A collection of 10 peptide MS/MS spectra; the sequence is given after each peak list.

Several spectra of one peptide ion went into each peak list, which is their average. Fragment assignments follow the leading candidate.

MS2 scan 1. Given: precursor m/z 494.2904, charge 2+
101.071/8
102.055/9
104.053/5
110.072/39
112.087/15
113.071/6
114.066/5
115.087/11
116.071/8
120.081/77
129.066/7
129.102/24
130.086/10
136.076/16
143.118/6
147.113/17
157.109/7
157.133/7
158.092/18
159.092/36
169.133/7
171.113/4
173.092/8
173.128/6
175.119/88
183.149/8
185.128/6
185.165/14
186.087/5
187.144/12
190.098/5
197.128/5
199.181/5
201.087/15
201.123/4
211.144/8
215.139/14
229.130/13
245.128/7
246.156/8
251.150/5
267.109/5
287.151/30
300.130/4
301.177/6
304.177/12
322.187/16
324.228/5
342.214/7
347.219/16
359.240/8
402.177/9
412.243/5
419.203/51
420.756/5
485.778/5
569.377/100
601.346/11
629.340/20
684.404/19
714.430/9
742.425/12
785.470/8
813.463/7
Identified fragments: 112.09 (immonium R-NH3); 120.08 (immonium F); 157.11 (y1-H2O); 157.13 (LA-CO internal); 158.09 (y1-NH3); 175.12 (y1); 183.15 (PI-CO internal); 185.13 (LA internal); 211.14 (PI internal); 229.13 (y2-NH3); 246.16 (y2); 287.15 (b2-NH3); 304.18 (b2); 324.23 (PIL internal); 342.21 (y3-NH3); 359.24 (y3); 402.18 (b3-NH3); 412.24 (y7-NH3(2+)); 419.20 (b3); 420.76 (y7(2+)); 485.78 (p-NH3(2+)); 569.38 (y5); 601.35 (a5); 629.34 (b5); 684.40 (y6); 714.43 (a6); 742.43 (b6); 785.47 (a7); 813.46 (b7)
Suggested sequence: FRDPILAR
Probability: 0.99
From protein: Lipid A biosynthesis myristoyltransferase (lpxM, P24205)

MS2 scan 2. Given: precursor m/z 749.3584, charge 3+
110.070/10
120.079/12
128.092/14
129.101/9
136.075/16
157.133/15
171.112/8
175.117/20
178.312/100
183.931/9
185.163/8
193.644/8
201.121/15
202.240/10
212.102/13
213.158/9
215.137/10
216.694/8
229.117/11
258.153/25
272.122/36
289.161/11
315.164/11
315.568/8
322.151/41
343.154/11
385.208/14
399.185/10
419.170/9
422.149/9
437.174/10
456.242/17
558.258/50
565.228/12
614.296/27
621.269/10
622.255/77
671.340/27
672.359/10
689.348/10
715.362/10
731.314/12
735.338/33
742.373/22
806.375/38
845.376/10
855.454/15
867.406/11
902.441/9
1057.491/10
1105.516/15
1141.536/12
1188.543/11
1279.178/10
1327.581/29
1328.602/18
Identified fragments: 175.12 (y1); 258.15 (y2-CH4SO); 272.12 (b3); 322.15 (y2); 343.15 (GPST internal); 385.21 (b4); 419.17 (y3-H2O); 437.17 (y3); 456.24 (b5); 558.26 (y5-CH4SO); 565.23 (y4); 622.26 (y5); 671.34 (y6-CH4SO); 735.34 (y6); 742.37 (y7-CH4SO); 806.38 (y7); 855.45 (y8-CH4SO); 902.44 (y8-NH3); 1105.52 (y10); 1141.54 (b12); 1327.58 (b14); 1328.60 (b14+i)
Suggested sequence: GDVLADGPSTDLGELALGQN[Deamidated]M[Oxidation]R
Probability: 0.99
From protein: DNA-directed RNA polymerase subunit beta (rpoB, P0A8V2)

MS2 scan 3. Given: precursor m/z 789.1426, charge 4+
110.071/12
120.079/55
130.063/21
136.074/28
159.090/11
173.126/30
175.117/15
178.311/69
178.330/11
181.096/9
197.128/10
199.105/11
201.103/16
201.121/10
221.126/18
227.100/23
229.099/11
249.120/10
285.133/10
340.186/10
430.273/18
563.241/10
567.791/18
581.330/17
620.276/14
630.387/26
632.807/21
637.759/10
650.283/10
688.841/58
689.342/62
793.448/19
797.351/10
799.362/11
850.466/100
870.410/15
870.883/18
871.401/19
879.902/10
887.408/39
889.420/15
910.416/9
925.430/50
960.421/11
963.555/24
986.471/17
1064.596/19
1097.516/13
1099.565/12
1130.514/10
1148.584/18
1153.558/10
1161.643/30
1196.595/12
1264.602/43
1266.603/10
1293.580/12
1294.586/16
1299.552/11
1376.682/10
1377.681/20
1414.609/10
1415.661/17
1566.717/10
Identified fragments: 110.07 (immonium H); 120.08 (immonium F); 136.07 (immonium Y); 175.12 (y1); 221.13 (a2); 249.12 (b2); 430.27 (y4); 563.24 (b5); 581.33 (y11(2+)); 630.39 (y6); 650.28 (b12(2+)); 793.45 (y7); 850.47 (y8); 870.88 (b17-H2O(2+)); 879.90 (b17(2+)); 963.56 (y9); 1064.60 (y10); 1161.64 (y11); 1299.55 (b12)
Suggested sequence: FTDAQGN[Deamidated]QHEGIITSGTFSPTLGYSIALAR
Probability: 0.90
From protein: Aminomethyltransferase (gcvT, P27248)

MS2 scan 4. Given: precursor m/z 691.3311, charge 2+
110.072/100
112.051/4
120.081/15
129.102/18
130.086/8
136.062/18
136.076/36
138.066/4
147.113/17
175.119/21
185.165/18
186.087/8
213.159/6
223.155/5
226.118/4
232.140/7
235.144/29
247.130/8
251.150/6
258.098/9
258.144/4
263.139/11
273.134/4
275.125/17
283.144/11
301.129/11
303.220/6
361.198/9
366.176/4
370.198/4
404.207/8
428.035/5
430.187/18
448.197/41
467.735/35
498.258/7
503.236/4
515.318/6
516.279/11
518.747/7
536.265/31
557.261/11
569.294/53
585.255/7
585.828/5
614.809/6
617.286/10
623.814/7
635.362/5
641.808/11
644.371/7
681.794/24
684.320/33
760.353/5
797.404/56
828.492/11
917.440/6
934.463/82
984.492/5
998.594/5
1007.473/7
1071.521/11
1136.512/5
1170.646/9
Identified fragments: 110.07 (immonium H); 120.08 (immonium F); 136.08 (immonium Y); 175.12 (y1); 223.16 (HL-CO internal); 247.13 (HH-CO internal); 251.15 (HL internal); 273.13 (YH-CO internal); 275.13 (HH internal); 283.14 (a2); 301.13 (YH internal); 361.20 (y2); 366.18 (HLD internal); 430.19 (b3-H2O); 448.20 (b3); 467.74 (y7(2+)); 498.26 (y3); 503.24 (HHLD internal); 536.27 (y8(2+)); 557.26 (a4); 569.29 (y4); 585.26 (b4); 684.32 (y5); 797.40 (y6); 917.44 (y7-NH3); 934.46 (y7); 1071.52 (y8)
Suggested sequence: FYHHLDAHWR
Probability: 0.99
From protein: DNA helicase IV (helD, P15038)

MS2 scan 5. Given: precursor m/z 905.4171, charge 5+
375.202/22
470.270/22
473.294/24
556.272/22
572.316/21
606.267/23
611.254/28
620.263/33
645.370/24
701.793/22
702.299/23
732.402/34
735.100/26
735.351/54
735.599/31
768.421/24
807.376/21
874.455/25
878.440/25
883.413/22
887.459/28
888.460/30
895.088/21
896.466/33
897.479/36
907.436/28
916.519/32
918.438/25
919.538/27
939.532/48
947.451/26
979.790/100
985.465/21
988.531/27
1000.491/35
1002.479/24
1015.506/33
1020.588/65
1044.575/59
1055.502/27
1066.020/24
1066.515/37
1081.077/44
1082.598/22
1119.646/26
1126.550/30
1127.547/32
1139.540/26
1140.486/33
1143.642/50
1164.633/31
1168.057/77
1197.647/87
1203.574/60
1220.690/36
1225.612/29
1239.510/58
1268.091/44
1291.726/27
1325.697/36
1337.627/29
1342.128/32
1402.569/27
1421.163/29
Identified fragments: 473.29 (y4); 572.32 (y10(2+)); 611.25 (b10-H2O(2+)); 620.26 (b10(2+)); 701.79 (b11(2+)); 702.30 (b11(2+)+i); 907.44 (y16(2+)); 916.52 (y8); 918.44 (y25(3+)); 947.45 (y26(3+)); 979.79 (y27(3+)); 1000.49 (y18(2+)); 1002.48 (b27(3+)); 1066.02 (y19(2+)); 1066.52 (y19(2+)+i); 1139.54 (y20(2+)); 1140.49 (b9); 1143.64 (y10); 1168.06 (y21(2+)); 1203.57 (y22(2+)); 1239.51 (b10); 1268.09 (y23(2+)); 1402.57 (b11)
Suggested sequence: FFHM[Oxidation]M[Oxidation]LDEGVYLAPSAFEAGFMSVAHSMEDINNTIDAARR
Probability: 0.90
From protein: Glutamate-1-semialdehyde 2,1-aminomutase (hemL, P23893)

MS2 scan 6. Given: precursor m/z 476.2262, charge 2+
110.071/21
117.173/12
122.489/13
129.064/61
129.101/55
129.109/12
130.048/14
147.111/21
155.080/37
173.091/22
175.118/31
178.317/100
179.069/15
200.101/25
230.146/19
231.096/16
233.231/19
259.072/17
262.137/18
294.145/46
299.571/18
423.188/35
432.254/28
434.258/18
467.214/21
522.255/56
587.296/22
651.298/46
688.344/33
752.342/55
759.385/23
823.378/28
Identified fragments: 129.06 (b2); 129.10 (y1-H2O); 147.11 (y1); 155.08 (AT-H2O internal); 173.09 (AT internal); 200.10 (b3); 230.15 (y2-CH4SO); 231.10 (TE internal); 294.15 (y2); 423.19 (y3); 467.21 (p-H2O(2+)); 522.26 (y4); 587.30 (y5-CH4SO); 651.30 (y5); 688.34 (y6-CH4SO); 752.34 (y6); 759.39 (y7-CH4SO); 823.38 (y7)
Suggested sequence: GAATEVEM[Oxidation]K
Probability: 0.99
From protein: Chaperonin GroEL (groEL, P0A6F5)

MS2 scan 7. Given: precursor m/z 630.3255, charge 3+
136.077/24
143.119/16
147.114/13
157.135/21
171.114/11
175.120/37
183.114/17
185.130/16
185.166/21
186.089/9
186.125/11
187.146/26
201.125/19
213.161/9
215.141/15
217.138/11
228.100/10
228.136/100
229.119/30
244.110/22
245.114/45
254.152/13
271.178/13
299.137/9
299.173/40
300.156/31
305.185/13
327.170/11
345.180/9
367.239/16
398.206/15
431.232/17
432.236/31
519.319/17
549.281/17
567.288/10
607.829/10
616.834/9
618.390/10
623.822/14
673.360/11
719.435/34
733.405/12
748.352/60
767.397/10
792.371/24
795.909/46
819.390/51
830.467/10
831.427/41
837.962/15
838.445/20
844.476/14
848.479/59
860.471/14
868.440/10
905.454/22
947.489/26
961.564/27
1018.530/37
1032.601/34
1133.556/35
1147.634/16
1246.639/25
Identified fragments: 175.12 (y1); 228.14 (b3); 271.18 (a4); 299.17 (b4); 300.16 (LDA internal); 345.18 (GSTV internal); 623.82 (y11(2+)); 673.36 (y12(2+)); 748.35 (y6); 767.40 (y14(2+)); 795.91 (y15(2+)); 819.39 (y7); 831.43 (y16(2+)); 947.49 (y8); 1018.53 (y9); 1133.56 (y10); 1246.64 (y11)
Suggested sequence: GGLAGSTVLDAKAPMVMDR
Probability: 0.99
From protein: 2-hydroxy-3-oxopropionate reductase (garR, P0ABQ2)

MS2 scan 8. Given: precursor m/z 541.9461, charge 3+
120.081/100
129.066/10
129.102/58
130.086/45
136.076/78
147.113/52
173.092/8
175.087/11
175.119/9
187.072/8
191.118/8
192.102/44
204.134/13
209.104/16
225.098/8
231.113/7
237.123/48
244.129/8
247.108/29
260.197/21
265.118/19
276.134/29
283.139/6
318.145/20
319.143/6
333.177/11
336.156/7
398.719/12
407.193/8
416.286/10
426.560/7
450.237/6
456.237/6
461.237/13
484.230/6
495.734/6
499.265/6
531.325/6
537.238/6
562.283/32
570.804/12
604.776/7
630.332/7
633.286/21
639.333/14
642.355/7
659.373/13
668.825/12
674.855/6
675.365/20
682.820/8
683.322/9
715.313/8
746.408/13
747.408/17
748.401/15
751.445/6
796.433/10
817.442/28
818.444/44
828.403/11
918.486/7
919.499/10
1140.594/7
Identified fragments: 120.08 (immonium F); 129.07 (b2); 129.10 (y1-H2O); 130.09 (y1-NH3); 147.11 (y1); 209.10 (AH internal); 225.10 (HS internal); 260.20 (y2); 276.13 (b3); 398.72 (y7(2+)); 416.29 (y4); 450.24 (y13(3+)); 456.24 (a5); 484.23 (b5); 499.27 (y14(3+)); 570.80 (y11(2+)); 604.78 (b12(2+)); 630.33 (y12-H2O(2+)); 633.29 (b13(2+)); 639.33 (y12(2+)); 659.37 (y6); 674.86 (y13(2+)); 682.82 (b14(2+)); 683.32 (b14(2+)+i); 715.31 (b8); 796.43 (y7); 828.40 (b9); 1140.59 (y11)
Suggested sequence: GAFAHSSGIHQDGVLK
Probability: 0.99
From protein: 2-isopropylmalate synthase (leuA, P09151)

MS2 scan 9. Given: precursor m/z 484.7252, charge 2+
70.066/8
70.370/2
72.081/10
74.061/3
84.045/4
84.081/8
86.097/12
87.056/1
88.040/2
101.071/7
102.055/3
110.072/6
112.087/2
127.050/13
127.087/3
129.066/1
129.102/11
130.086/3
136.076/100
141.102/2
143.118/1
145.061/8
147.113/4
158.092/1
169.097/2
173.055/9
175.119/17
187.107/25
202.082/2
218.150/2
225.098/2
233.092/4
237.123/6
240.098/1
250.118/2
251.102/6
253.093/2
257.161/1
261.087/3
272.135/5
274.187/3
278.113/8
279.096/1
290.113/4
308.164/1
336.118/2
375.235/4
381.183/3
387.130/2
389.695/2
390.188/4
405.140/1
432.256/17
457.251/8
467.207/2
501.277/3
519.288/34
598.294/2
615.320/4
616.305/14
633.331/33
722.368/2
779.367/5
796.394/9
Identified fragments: 72.08 (immonium V); 74.06 (immonium T); 87.06 (immonium N); 88.04 (immonium D); 112.09 (immonium R-NH3); 136.08 (immonium Y); 145.06 (a2); 158.09 (y1-NH3); 173.06 (b2); 175.12 (y1); 202.08 (NS internal); 250.12 (YN-CO internal); 251.10 (DY-CO internal); 257.16 (y2-NH3); 274.19 (y2); 278.11 (YN internal); 279.10 (DY internal); 308.16 (y6-H2O(2+)); 336.12 (b3); 375.24 (y3); 389.70 (y7-H2O(2+)); 390.19 (y7-NH3(2+)); 432.26 (y4); 501.28 (y5-H2O); 519.29 (y5); 615.32 (y6-H2O); 616.31 (y6-NH3); 633.33 (y6); 779.37 (y7-NH3); 796.39 (y7)
Suggested sequence: GDYNSGTVR
Probability: 0.99
From protein: Amino-acid acetyltransferase (argA, P0A6C5)

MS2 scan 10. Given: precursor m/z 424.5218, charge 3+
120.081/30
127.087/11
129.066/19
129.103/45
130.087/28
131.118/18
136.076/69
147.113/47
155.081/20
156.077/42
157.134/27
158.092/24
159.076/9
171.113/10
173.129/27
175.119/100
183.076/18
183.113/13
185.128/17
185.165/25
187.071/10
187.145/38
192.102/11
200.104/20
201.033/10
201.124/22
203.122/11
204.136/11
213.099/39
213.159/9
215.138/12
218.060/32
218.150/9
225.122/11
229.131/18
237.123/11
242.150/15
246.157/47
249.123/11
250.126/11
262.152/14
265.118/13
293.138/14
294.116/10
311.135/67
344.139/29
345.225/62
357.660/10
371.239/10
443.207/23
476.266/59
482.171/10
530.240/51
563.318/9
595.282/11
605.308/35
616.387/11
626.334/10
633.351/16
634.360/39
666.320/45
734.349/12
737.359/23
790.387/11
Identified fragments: 136.08 (immonium Y); 158.09 (y1-NH3); 175.12 (y1); 218.06 (b2); 229.13 (y2-NH3); 246.16 (y2); 345.23 (y3); 476.27 (y4); 482.17 (b4); 605.31 (y5); 790.39 (y7)
Suggested sequence: GC[Carbamidomethyl]YTGQEMVAR
Probability: 0.99
From protein: tRNA-modifying protein YgfZ (ygfZ, P0ADE8)

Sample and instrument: Origin (species): Escherichia coli. Fragmented by HCD.